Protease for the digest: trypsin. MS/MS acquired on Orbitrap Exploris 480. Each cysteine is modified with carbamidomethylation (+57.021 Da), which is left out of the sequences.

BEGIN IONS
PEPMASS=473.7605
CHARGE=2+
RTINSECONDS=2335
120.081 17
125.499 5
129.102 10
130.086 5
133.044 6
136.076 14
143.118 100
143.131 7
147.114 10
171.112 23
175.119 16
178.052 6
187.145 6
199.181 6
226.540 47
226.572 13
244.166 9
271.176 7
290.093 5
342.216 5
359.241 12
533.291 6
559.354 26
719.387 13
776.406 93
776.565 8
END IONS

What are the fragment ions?
175.119 [y1 +R], 359.241 [y3 +AL], 559.354 [y5 +SI], 719.387 [y6 +C], 776.406 [y7 +G], 171.112 [b2 +GI], 271.176 [y2-NH3], 342.216 [y3-NH3], 143.118 [a2], 133.044 [imm. C(cam)]

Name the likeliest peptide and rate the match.
GIGCSIALR
Match probability: 99%
Could also be: none

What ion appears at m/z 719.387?
The identity of the m/z 719.387 peak is y6: the last 6 residues (CSIALR), charge 1+.

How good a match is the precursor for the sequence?
m/z (calc) = 473.7606; error = -0.1 ppm.

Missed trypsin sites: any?
No missed sites.

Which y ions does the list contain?
y1, y3, y5, y6 and y7.